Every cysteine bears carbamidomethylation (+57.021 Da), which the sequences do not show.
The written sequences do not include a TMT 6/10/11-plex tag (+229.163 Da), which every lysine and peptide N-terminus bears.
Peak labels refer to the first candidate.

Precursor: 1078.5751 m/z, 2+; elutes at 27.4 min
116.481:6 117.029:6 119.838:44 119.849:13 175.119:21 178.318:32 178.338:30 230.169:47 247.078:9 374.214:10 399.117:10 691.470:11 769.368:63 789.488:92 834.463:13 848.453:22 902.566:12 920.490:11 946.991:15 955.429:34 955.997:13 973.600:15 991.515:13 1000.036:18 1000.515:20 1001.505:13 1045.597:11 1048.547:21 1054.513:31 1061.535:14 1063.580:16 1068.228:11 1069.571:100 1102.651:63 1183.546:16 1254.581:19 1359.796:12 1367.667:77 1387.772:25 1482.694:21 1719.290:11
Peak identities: {"175.119": "y1", "374.214": "y3", "769.368": "y8", "955.429": "y10", "1054.513": "y11", "1183.546": "y12", "1254.581": "y13", "1367.667": "y14", "1482.694": "y15", "920.490": "y16^2", "789.488": "b3", "902.566": "b4", "973.600": "b5", "1102.651": "b6", "1387.772": "b9", "848.453": "b13^2", "955.997": "b15^2", "991.515": "b16^2", "946.991": "b15-18^2", "1069.571": "parent-18^2", "230.169": "cleaved tag"}
Sequences that fit:
1. SKDLAEVGEGGGHSQAR - 99%
PTMs: only the fixed ones
Theoretical neutral mass: 2155.1387 Da
Precursor error: -1.4 ppm
Share of listed intensity explained: 69%
Bond coverage: 12 of 16
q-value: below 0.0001
Source protein: 182 kDa tankyrase-1-binding protein (TNKS1BP1, Q9C0C2)
Protein positions: 1235-1251
Taxon: Homo sapiens

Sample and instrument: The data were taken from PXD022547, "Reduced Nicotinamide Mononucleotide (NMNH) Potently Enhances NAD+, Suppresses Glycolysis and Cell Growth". Taxonomy: Homo sapiens. Recorded for this sample: material: cultured cells. Peptides were produced with trypsin as the protease. Peptides were fragmented with HCD and the spectra were recorded on Orbitrap Fusion Lumos.